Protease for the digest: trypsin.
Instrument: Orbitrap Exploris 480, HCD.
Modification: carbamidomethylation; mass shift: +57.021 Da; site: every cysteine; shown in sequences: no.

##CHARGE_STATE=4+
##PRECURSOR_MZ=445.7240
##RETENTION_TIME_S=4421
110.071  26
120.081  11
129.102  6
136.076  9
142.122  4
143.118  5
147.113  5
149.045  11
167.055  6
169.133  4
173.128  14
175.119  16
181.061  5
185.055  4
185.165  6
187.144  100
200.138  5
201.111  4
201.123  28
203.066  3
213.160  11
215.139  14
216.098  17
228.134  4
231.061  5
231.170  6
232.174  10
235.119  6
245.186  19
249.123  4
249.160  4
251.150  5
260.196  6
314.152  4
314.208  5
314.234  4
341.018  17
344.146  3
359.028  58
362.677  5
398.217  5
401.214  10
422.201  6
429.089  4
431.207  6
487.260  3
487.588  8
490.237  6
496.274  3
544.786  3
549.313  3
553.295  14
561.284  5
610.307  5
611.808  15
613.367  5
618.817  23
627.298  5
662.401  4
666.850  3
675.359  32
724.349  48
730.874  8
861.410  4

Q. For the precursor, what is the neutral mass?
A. That works out to 1778.867 Da: (m/z − 1.00728) × 4.

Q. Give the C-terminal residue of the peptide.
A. Arginine, R.

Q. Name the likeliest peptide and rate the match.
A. TLDDITFLHPHGGNSR 99%

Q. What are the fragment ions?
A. {"110.071": "Imm-H", "120.081": "Imm-F", "175.119": "y1", "187.144": "a2", "215.139": "b2", "314.152": "y6++", "344.146": "int LDD", "362.677": "y7++", "398.217": "int FLH", "422.201": "y8-H2O++", "431.207": "y8++", "490.237": "y5", "561.284": "y10++", "611.808": "y11++", "627.298": "y6", "724.349": "y7", "861.410": "y8"}

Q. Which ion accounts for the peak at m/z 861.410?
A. The peak at m/z 861.410 is assigned to y8, which represents the last 8 residues (HPHGGNSR), charge 1+.

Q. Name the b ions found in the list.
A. b2.

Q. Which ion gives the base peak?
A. m/z 187.144 is a2: the first 2 residues (TL), charge 1+, minus CO.

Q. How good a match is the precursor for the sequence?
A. The m/z should be 445.7248 in theory, so the error is -1.7 ppm.